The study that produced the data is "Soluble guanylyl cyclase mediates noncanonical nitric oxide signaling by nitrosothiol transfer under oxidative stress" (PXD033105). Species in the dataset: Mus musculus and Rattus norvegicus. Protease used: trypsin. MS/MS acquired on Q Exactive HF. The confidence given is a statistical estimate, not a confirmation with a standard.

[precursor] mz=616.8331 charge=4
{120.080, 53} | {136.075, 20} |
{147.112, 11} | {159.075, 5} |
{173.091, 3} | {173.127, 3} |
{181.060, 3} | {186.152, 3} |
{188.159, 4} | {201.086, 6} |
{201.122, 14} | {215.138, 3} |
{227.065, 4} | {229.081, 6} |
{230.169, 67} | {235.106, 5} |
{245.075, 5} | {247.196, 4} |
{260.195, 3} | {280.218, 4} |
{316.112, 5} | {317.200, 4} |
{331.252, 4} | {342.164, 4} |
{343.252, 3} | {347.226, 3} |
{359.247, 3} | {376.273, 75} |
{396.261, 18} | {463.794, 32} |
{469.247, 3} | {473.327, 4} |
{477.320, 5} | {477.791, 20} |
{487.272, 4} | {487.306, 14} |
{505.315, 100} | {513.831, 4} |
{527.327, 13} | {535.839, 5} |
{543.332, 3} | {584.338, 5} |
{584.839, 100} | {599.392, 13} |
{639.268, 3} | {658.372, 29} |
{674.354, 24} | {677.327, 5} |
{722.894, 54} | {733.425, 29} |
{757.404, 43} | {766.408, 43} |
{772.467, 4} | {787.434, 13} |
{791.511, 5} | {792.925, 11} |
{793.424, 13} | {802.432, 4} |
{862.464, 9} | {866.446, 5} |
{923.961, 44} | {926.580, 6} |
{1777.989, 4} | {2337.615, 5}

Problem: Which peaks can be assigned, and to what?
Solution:
* 376.273 = y1 +K(+229.16)
* 505.315 = y2 +E
* 733.425 = y4 +DL
* 862.464 = y5 +E
* 791.511 = b3 +(+229.16)-K(+229.16)FG
* 396.261 = b3^2
* 477.791 = b4^2 +Y
* 527.327 = b5^2 +V
* 584.839 = b6^2 +D
* 658.372 = b7^2 +F
* 722.894 = b8^2 +E
* 766.408 = b9^2 +S
* 866.446 = b11^2 +AE
* 923.961 = b12^2 +D
* 359.247 = y1-NH3
* 487.306 = y2-H2O
* 757.404 = b9-H2O^2
* 792.925 = b10-H2O^2
* 159.075 = internal SA
* 173.091 = internal AE-CO
* 201.086 = internal AE
* 227.065 = internal ED-H2O
* 245.075 = internal ED
* 316.112 = internal AED
* 120.080 = imm F
* 136.075 = imm Y
* 230.169 = whole tag
* 793.424 = b10-H2O^2 M+1

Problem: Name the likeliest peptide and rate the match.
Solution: (+229.16)-K(+229.16)FGYVDFESAEDLEK(+229.16)
P(correct): 99%